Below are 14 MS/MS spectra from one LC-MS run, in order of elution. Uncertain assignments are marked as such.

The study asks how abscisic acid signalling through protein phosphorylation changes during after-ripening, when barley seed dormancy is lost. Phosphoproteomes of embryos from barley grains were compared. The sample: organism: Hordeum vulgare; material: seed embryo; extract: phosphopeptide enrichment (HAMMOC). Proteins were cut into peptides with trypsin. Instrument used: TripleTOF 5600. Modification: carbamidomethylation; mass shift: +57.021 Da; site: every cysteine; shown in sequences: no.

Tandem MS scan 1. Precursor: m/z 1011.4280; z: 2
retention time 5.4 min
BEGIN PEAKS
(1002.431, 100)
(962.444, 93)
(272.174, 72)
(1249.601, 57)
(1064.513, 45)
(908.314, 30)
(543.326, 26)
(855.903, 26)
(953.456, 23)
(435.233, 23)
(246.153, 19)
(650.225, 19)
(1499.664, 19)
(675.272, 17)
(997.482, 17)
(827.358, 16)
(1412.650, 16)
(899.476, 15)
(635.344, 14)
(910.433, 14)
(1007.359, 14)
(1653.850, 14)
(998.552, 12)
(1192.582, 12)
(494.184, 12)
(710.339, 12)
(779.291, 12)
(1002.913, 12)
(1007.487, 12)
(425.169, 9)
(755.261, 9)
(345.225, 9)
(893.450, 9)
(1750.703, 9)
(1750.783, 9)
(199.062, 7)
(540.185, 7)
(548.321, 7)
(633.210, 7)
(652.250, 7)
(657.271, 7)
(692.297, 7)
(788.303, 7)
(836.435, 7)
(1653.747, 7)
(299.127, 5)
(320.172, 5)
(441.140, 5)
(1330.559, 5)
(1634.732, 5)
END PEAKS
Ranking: {"S[+79.9663]GSGPGSYGGAGGGGGGSSLYPR": "50%", "SGS[+79.9663]GPGSYGGAGGGGGGSSLYPR": "35%", "SGSGPGS[+79.9663]YGGAGGGGGGSSLYPR": "5%"}
Fragment annotation for the first candidate: 272.174 y2, 425.169 b6-98, 435.233 y3, 548.321 y4, 635.344 y5, 675.272 b8-98, 836.435 y8, 855.903 y20^2, 893.450 y9, 962.444 prec-98^2, 1002.431 prec-18^2, 1002.913 prec-17^2, 1007.487 y11, 1064.513 y12, 1192.582 y14, 1249.601 y15, 1412.650 y16, 1499.664 y17, 1653.747 y19, 1750.703 b21

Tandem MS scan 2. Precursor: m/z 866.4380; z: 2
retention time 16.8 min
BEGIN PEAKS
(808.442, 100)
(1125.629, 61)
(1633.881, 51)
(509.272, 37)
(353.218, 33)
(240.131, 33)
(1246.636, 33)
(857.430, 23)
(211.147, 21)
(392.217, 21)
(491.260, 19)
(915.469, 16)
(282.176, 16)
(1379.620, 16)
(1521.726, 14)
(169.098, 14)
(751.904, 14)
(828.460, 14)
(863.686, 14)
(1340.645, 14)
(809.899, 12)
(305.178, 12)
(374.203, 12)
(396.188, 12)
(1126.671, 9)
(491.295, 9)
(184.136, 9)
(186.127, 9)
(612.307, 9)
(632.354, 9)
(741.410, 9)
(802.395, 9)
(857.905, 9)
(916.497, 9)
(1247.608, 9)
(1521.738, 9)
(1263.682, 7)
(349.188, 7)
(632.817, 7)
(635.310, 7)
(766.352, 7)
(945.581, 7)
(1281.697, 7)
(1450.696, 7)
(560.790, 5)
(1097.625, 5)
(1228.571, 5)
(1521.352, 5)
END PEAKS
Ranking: {"LPAASS[+79.9663]PLSSHLVSSAK": "95%"}
PTMs: phosphorylation on S6
Cleavages seen: 8 of 16
Fragment annotation: 211.147 b2, 282.176 b3, 305.178 y3, 353.218 b4, 374.203 y4-18, 392.217 y4, 509.272 b6-98, 809.899 y16^2, 828.460 y8, 857.430 prec-18^2, 1125.629 y11, 1281.697 y13-98, 1340.645 b13, 1450.696 y14, 1521.726 y15

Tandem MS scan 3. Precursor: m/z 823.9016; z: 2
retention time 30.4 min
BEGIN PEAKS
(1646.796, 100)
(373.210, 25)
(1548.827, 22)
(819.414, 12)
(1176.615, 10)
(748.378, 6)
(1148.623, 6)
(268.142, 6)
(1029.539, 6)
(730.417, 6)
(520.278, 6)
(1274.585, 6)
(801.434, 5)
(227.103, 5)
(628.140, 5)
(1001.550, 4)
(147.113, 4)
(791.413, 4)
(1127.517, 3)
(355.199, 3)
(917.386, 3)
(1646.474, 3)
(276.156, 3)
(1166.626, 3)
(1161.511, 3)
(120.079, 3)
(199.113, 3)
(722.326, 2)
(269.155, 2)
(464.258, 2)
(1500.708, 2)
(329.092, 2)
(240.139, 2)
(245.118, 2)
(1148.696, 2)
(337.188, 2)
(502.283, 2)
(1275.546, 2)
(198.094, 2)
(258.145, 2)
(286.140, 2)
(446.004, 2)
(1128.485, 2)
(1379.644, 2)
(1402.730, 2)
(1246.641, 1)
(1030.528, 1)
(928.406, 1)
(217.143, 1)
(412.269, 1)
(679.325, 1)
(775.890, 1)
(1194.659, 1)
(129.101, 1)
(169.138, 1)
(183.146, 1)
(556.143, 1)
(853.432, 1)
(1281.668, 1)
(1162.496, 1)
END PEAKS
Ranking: {"[-17.0265]-QRPVS[+79.9663]QSAPLFPEK": "55%", "[-17.0265]-QRPVSQS[+79.9663]APLFPEK": "45%"}
Fragment annotation for the first candidate: 120.079 imm F, 129.101 y1-18, 147.113 y1, 258.145 y2-18, 268.142 b2, 276.156 y2, 355.199 y3-18, 373.210 y3, 464.258 b4, 520.278 y4, 730.417 y6, 748.378 b7-98, 819.414 b8-98, 917.386 b8, 1029.539 b10-98, 1127.517 b10, 1176.615 b11-98, 1274.585 b11, 1281.668 y12-98, 1379.644 y12, 1402.730 b13-98, 1500.708 b13, 1646.796 prec

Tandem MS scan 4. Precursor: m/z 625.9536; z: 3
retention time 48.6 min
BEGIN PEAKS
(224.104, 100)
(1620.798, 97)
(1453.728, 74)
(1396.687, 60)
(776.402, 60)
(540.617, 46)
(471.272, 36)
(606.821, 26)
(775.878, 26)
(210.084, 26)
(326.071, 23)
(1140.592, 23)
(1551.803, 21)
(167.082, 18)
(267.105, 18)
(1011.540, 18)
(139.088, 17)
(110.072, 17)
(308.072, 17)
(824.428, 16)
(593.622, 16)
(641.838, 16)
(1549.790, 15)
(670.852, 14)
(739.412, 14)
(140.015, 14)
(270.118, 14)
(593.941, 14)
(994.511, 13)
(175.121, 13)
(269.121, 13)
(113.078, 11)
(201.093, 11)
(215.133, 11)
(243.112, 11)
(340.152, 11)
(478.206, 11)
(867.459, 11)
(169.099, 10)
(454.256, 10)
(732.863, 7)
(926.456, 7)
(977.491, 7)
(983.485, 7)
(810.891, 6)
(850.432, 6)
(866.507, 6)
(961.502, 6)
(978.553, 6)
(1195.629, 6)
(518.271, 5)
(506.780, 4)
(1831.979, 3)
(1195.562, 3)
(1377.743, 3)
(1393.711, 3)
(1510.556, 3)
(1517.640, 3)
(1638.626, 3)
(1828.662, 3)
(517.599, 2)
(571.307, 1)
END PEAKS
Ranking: {"ASS[+79.9663]PGGGAAEQQQRPAAGR": "55%", "AS[+79.9663]SPGGGAAEQQQRPAAGR": "35%"}
Fragment annotation for the first candidate: 175.121 y1, 326.071 b3, 471.272 y5, 517.599 y16^3, 641.838 y12^2, 775.878 y16^2, 994.511 y9-17, 1011.540 y9, 1140.592 y10, 1396.687 y14, 1453.728 y15

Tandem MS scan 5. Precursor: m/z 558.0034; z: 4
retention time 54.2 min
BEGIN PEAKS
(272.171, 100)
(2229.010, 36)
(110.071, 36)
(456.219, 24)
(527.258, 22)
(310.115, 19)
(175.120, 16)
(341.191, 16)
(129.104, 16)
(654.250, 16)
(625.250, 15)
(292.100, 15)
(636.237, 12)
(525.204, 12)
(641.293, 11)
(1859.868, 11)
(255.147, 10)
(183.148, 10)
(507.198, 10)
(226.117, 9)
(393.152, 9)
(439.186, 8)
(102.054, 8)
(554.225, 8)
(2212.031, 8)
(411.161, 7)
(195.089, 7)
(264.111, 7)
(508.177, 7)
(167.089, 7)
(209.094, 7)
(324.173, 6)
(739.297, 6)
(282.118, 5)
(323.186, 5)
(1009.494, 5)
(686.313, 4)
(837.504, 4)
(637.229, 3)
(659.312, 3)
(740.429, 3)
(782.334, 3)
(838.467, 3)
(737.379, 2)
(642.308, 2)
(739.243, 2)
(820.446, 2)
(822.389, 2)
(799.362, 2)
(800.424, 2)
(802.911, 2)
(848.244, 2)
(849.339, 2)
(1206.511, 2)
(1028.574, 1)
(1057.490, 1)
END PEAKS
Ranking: {"DGHTNEPDKKPLGTNADS[+79.9663]PR": "99%"}
PTMs: phosphorylation on S18
Cleavages seen: 8 of 19
Fragment annotation: 102.054 imm E, 110.071 imm H, 175.120 y1, 195.089 int(GH), 255.147 y2-17, 272.171 y2, 282.118 a3, 292.100 b3-18, 310.115 b3, 341.191 y3-98, 393.152 b4-18, 411.161 b4, 456.219 y4-98, 507.198 b5-18, 508.177 b5-17, 525.204 b5, 527.258 y5-98, 636.237 b6-18, 637.229 b6-17, 641.293 y6-98, 654.250 b6, 686.313 y18^3, 799.362 y8-98, 1009.494 y10-98, 1057.490 y19^2, 1859.868 b18-98

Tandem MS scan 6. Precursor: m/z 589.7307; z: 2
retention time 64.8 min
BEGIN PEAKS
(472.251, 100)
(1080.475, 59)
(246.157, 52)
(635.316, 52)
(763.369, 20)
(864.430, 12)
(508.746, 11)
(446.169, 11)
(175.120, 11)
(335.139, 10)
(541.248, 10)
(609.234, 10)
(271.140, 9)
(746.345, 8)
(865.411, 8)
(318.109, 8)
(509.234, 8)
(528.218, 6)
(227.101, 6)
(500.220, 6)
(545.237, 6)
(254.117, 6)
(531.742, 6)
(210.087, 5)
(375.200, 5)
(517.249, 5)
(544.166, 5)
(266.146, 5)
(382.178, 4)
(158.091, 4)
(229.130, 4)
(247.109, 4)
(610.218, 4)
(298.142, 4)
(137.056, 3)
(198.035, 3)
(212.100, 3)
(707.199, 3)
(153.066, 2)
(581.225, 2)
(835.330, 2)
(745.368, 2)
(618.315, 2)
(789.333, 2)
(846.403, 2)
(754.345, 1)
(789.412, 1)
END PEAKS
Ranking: {"S[+79.9663]M[+15.9949]TQYPEAR": "99%"}
PTMs: phosphorylation on S1 and oxidation on M2
Cleavages seen: 7 of 8
Fragment annotation: 158.091 y1-17, 175.120 y1, 227.101 int(PE), 229.130 y2-17, 246.157 y2, 298.142 int(PEA), 318.109 b3-98, 375.200 y3, 446.169 b4-98, 472.251 y4, 581.225 prec-17^2, 609.234 b5-98, 635.316 y5, 745.368 y6-18, 746.345 y6-17, 763.369 y6, 835.330 b7-98, 846.403 y7-18, 864.430 y7

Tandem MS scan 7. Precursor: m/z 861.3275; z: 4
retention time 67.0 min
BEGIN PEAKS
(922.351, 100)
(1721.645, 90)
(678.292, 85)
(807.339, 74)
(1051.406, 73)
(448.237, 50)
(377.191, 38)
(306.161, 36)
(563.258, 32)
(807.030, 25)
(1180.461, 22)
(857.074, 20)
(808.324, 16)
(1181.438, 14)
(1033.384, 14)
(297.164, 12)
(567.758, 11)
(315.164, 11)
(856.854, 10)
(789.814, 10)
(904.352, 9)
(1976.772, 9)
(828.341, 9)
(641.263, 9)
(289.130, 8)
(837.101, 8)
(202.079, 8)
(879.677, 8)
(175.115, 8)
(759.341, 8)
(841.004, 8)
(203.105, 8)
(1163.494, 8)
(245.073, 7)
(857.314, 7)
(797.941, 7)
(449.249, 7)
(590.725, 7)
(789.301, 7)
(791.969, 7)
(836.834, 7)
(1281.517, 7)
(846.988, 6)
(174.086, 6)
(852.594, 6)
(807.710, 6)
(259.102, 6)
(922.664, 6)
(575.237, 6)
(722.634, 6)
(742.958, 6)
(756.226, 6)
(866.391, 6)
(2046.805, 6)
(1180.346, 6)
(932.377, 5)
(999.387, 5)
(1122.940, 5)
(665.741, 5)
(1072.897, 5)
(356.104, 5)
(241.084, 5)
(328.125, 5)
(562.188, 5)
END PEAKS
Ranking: {"NSIAGHGHDHDHGQDTGGS[+79.9663]NSTEEDEDDAAMR": "30%", "NSIAGHGHDHDHGQDTGGSNS[+79.9663]TEEDEDDAAMR": "30%", "NSIAGHGHDHDHGQDT[+79.9663]GGSNSTEEDEDDAAMR": "15%", "NSIAGHGHDHDHGQDTGGSNST[+79.9663]EEDEDDAAMR": "5%"}
Fragment annotation for the first candidate: 174.086 a2, 202.079 b2, 289.130 y2-17, 306.161 y2, 315.164 b3, 377.191 y3, 448.237 y4, 563.258 y5, 590.725 y10^2, 678.292 y6, 789.814 b15^2, 807.339 y7, 836.834 prec-98^4, 857.074 prec-17^4, 904.352 y8-18, 922.351 y8, 1033.384 y9-18, 1051.406 y9, 1072.897 b21-17^2, 1122.940 b22-18^2, 1180.461 y10, 1721.645 prec^2, 1976.772 b20-98

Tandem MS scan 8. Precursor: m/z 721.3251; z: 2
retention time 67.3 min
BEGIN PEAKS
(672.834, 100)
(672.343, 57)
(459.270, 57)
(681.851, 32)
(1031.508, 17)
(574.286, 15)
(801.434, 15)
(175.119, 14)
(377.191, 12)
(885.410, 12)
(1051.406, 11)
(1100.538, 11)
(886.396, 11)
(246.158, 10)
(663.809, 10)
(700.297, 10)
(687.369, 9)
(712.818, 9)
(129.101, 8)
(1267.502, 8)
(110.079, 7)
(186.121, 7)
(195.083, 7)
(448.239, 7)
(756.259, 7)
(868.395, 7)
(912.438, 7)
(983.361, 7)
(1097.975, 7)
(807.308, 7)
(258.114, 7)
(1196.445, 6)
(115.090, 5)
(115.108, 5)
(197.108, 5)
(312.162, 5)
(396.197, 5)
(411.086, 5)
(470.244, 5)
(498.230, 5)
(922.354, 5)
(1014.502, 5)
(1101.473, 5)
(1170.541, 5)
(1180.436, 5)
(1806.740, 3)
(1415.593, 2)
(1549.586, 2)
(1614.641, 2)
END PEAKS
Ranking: {"SRS[+79.9663]TENIDAAAAR": "65%", "S[+79.9663]RSTENIDAAAAR": "30%"}
Fragment annotation for the first candidate: 175.119 y1, 246.158 y2, 459.270 y5, 574.286 y6, 672.343 prec-98^2, 687.369 y7, 712.818 prec-17^2, 801.434 y8, 885.410 b8-98, 912.438 y9-18, 1014.502 y10-17, 1031.508 y10, 1100.538 y11-98

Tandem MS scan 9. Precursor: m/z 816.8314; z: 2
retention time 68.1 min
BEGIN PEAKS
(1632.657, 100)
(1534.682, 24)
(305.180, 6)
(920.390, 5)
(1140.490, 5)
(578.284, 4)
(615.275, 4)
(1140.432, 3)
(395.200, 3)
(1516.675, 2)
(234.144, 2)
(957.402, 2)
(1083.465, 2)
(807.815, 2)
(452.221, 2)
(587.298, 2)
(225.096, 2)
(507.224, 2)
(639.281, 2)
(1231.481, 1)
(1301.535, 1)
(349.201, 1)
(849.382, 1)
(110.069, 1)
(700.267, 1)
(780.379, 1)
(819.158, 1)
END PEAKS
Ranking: {"GLSHGYAS[+79.9663]SDASDASK": "50%", "GLSHGYASS[+79.9663]DASDASK": "35%"}
Fragment annotation for the first candidate: 110.069 imm H, 234.144 y2, 305.180 y3, 395.200 b4, 452.221 b5, 578.284 y6, 615.275 b6, 639.281 y13-98^2, 700.267 b14^2, 807.815 prec-18^2, 920.390 y10-98, 957.402 b10-98, 1083.465 y11-98, 1140.490 y12-98, 1301.535 b14-98

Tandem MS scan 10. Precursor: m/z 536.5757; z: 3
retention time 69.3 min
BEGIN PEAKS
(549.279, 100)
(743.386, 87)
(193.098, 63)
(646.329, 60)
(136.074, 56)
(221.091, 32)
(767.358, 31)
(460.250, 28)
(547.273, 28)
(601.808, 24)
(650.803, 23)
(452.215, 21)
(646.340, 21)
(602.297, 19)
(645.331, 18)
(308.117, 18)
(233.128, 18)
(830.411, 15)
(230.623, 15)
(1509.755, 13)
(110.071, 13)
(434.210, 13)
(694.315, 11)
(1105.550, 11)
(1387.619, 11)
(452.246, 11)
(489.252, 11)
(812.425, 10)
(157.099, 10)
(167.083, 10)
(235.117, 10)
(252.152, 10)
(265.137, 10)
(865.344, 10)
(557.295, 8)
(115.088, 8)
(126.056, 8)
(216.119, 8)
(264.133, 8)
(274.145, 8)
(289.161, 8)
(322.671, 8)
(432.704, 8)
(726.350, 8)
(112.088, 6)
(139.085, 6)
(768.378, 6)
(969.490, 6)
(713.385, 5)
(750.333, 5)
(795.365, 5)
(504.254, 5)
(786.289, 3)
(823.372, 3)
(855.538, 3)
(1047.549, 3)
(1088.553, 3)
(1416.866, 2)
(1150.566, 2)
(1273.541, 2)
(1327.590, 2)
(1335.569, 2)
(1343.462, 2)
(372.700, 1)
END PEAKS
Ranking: {"GYSPHRS[+79.9663]PPPYGGR": "80%", "GYS[+79.9663]PHRSPPPYGGR": "15%"}
Fragment annotation for the first candidate: 110.071 imm H, 136.074 imm Y, 193.098 a2, 221.091 b2, 235.117 int(PH), 289.161 y3, 432.704 b8-98^2, 434.210 y4-18, 549.279 y5, 601.808 y11-98^2, 645.331 y12-98^2, 646.329 y6, 650.803 y11^2, 694.315 y12^2, 726.350 y7-17, 743.386 y7, 767.358 b7-98, 865.344 b7, 1105.550 y10-98, 1387.619 y12

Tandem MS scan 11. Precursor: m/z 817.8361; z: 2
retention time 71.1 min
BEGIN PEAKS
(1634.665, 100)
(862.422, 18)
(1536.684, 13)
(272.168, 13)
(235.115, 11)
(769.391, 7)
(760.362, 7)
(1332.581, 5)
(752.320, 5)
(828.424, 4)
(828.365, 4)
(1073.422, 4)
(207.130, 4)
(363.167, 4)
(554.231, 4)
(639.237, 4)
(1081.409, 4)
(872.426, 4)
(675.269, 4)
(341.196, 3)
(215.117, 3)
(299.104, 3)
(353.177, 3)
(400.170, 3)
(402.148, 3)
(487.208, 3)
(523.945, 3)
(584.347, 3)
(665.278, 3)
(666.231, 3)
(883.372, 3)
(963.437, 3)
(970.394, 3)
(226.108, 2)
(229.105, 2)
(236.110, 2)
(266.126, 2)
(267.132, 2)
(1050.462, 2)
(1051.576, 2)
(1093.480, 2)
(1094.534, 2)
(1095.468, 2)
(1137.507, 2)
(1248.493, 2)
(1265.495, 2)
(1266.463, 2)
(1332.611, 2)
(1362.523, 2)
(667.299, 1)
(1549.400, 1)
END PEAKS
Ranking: {"[+42.0106]-MEPHQSGTGQTS[+79.9663]PR": "90%"}
PTMs: acetylation on the N-terminus and phosphorylation on S12
Cleavages seen: 5 of 13
Fragment annotation: 272.168 y2, 341.196 y3-98, 665.278 b5, 752.320 b6, 872.426 y9-98, 883.372 y8, 970.394 y9, 1095.468 b10, 1332.581 y12, 1634.665 prec

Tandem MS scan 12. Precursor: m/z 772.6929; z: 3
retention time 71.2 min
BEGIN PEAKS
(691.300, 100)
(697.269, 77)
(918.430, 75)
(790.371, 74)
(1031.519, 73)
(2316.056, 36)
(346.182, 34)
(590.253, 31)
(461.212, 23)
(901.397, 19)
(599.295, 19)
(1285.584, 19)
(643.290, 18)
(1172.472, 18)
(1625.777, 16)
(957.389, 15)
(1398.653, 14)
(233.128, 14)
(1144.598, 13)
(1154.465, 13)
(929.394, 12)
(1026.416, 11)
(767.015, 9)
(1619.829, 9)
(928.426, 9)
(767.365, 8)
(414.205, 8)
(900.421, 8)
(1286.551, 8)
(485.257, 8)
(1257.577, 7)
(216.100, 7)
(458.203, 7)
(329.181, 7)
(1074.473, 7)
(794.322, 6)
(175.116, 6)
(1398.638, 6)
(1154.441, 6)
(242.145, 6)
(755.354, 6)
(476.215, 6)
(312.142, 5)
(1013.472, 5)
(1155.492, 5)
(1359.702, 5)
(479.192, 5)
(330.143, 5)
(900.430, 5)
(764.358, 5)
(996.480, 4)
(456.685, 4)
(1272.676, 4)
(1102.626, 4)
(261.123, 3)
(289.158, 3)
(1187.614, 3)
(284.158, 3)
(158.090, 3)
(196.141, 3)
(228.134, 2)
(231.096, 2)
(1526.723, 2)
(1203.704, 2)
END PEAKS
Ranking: {"RTSS[+79.9663]ANPYSQILQVTEDGNR": "40%", "RTS[+79.9663]SANPYSQILQVTEDGNR": "35%", "RT[+79.9663]SSANPYSQILQVTEDGNR": "20%"}
Fragment annotation for the first candidate: 158.090 y1-17, 175.116 y1, 216.100 int(SQ), 228.134 int(QV), 231.096 int(TE), 233.128 int(PY-28), 261.123 int(PY), 289.158 y2, 329.181 int(SQI), 346.182 y3, 414.205 b4-98, 461.212 y4, 476.215 int(PYSQ), 479.192 b8^2, 590.253 y5, 599.295 b6-98, 643.290 b11^2, 691.300 y6, 697.269 b6, 755.354 b13-17^2, 767.015 prec-17^3, 790.371 y7, 794.322 b7, 900.421 y8-18, 901.397 y8-17, 918.430 y8, 928.426 b16^2, 929.394 a8, 957.389 b8, 1026.416 b9-18, 1031.519 y9, 1144.598 y10, 1154.465 b10-18, 1172.472 b10, 1272.676 y11, 1359.702 y12, 1398.638 b12, 1526.723 b13, 1619.829 y14, 1625.777 b14, 2316.056 prec

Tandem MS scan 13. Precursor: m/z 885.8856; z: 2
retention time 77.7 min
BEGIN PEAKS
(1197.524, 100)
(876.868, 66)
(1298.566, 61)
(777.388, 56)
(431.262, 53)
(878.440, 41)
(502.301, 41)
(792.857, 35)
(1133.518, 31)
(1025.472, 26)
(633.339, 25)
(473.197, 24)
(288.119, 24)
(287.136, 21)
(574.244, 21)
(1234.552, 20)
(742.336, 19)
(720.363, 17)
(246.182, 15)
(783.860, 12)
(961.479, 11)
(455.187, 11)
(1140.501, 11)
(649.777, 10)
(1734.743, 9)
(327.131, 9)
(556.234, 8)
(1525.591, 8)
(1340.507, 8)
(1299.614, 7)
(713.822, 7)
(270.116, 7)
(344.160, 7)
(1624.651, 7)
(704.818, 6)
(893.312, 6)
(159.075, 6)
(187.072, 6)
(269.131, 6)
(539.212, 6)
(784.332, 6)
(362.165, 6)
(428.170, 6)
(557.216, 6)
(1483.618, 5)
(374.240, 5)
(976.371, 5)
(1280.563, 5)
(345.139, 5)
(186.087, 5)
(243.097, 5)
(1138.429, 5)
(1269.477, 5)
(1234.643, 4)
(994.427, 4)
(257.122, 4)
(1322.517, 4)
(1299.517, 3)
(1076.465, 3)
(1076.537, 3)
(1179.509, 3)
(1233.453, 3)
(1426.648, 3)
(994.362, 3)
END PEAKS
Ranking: {"DATGQTGDM[+15.9949]TGSMAGQVK": "99%"}
PTMs: oxidation on M9
Cleavages seen: 16 of 17
Fragment annotation: 159.075 a2, 186.087 int(GQ), 187.072 b2, 246.182 y2, 287.136 int(TGQ), 288.119 b3, 327.131 b4-18, 345.139 b4, 374.240 y3, 431.262 y4, 455.187 b5-18, 473.197 b5, 502.301 y5, 556.234 b6-18, 557.216 b6-17, 574.244 b6, 633.339 y6, 649.777 y13^2, 704.818 y14-18^2, 713.822 y14^2, 720.363 y7, 742.336 y15^2, 777.388 y8, 783.860 y16-18^2, 784.332 y16-17^2, 792.857 y16^2, 876.868 prec-18^2, 878.440 y9, 961.479 y10-64, 976.371 b10-18, 994.362 b10, 1025.472 y10, 1133.518 y12-64, 1138.429 b12, 1140.501 y11, 1179.509 y12-18, 1197.524 y12, 1269.477 b13, 1280.563 y13-18, 1298.566 y13, 1322.517 b14-18, 1340.507 b14, 1426.648 y14, 1525.591 b16, 1624.651 b17

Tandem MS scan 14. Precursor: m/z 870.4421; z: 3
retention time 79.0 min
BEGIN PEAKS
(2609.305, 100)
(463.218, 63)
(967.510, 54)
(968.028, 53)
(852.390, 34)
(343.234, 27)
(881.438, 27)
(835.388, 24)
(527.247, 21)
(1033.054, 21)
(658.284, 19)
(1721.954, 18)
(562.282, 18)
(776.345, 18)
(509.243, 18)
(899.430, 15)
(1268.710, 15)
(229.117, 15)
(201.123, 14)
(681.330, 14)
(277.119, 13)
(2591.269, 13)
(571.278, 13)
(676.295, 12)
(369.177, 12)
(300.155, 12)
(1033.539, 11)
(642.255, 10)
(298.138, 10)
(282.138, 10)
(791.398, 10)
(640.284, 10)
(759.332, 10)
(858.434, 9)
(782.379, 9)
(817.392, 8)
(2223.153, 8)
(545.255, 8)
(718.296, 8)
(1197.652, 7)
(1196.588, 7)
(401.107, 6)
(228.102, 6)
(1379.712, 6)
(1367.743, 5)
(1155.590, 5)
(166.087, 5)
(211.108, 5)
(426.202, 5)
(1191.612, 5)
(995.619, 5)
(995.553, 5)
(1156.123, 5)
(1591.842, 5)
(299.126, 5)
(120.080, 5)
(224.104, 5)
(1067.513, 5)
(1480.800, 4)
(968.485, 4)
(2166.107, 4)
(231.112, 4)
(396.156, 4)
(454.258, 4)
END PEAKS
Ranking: {"EVASGTMPDPGSLVASDTTSLHIPVK": "90%"}
PTMs: none
Cleavages seen: 10 of 25
Fragment annotation: 201.123 a2, 211.108 b2-18, 229.117 b2, 300.155 b3, 343.234 y3, 369.177 b4-18, 426.202 b5-18, 527.247 b6-18, 545.255 b6, 658.284 b7-18, 676.295 b7, 967.510 y19^2, 1033.054 y20^2, 1155.590 y23^2, 1197.652 y11, 1367.743 y13, 1721.954 y17, 2166.107 y21, 2223.153 y22, 2609.305 prec